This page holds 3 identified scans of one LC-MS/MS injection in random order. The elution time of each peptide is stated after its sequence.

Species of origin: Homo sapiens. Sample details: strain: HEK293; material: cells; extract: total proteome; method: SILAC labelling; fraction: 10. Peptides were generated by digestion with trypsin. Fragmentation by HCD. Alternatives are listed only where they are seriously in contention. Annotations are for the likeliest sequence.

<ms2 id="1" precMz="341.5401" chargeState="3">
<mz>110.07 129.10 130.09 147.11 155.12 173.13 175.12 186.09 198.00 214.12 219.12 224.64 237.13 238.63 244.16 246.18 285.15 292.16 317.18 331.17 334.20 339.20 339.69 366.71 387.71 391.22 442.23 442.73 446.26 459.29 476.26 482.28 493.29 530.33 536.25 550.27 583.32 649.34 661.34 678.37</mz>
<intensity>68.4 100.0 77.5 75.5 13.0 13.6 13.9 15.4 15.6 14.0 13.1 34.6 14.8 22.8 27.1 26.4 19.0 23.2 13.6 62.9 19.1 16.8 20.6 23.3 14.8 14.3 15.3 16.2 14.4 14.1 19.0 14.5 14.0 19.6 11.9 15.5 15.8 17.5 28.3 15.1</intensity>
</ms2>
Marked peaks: 147.11 (y1 +K) | 246.18 (y2 +V) | 173.13 (y3(2+) +V) | 459.29 (y4 +N) | 530.33 (y5 +A) | 334.20 (y6(2+) +H) | 391.22 (y7(2+) +N) | 493.29 (b4) | 678.37 (b6 +AN) | 339.69 (b6(2+)) | 129.10 (y1-H2O) | 130.09 (y1-NH3) | 339.20 (b3-NH3) | 476.26 (b4-NH3) | 238.63 (b4-NH3(2+)) | 661.34 (b6-NH3) | 331.17 (b6-NH3(2+)) | 186.09 (int. AN) | 214.12 (int. NV) | 285.15 (int. ANV) | 110.07 (H immonium)
Peptide: KLNHANVVK
Confidence: 0.99
Elution time: 4.8 minutes

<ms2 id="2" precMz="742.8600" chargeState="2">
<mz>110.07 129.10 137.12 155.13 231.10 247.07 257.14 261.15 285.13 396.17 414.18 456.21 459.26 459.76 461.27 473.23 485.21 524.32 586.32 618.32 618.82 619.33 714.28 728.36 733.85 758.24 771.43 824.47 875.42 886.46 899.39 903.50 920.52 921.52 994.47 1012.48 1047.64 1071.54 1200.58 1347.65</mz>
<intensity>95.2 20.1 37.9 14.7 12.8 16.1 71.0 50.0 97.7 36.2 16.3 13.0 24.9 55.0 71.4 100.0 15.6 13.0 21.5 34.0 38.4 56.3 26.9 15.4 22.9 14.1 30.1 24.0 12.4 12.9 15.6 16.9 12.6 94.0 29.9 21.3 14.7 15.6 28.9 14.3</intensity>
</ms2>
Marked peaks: 261.15 (y2 +NK) | 473.23 (y4 +PD) | 586.32 (y5 +L) | 771.43 (y7 +GK) | 886.46 (y8 +N(deam)) | 1071.54 (y10 +AN) | 1200.58 (y11 +E) | 1347.65 (y12 +F) | 285.13 (b2 +HF) | 414.18 (b3 +E) | 485.21 (b4 +A) | 714.28 (b6 +NN(deam)) | 899.39 (b8 +GK) | 1012.48 (b9 +L) | 129.10 (y1-H2O) | 456.21 (y4-NH3) | 396.17 (b3-H2O) | 994.47 (b9-H2O) | 257.14 (a2) | 733.85 (prec-H2O(2+)) | 110.07 (H immonium)
Peptide: HFEANN(deam)GKLPDNK
Confidence: 0.99
Elution time: 15.0 minutes

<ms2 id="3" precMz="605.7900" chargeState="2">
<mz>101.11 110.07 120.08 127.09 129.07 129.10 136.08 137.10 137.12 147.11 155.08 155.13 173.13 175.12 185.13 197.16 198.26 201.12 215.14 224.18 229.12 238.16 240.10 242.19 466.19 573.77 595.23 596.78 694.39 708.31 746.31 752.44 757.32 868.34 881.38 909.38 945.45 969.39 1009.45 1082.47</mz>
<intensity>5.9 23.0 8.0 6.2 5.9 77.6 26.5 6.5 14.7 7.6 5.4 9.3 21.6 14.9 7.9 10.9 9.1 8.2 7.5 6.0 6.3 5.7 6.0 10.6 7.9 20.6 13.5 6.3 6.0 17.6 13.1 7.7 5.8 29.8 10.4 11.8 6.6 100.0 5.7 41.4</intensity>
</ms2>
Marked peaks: 175.12 (y1 +R) | 466.19 (y3 +C(cam)M) | 595.23 (y4 +E) | 708.31 (y5 +L) | 868.34 (y6 +C(cam)) | 969.39 (y7 +T) | 1082.47 (y8 +L) | 242.19 (b2 +KL) | 224.18 (b2-H2O) | 101.11 (a1) | 596.78 (prec-H2O(2+)) | 215.14 (int. LT)
Peptide: KLTC(cam)LEC(cam)MR
Confidence: 0.99
Elution time: 22.9 minutes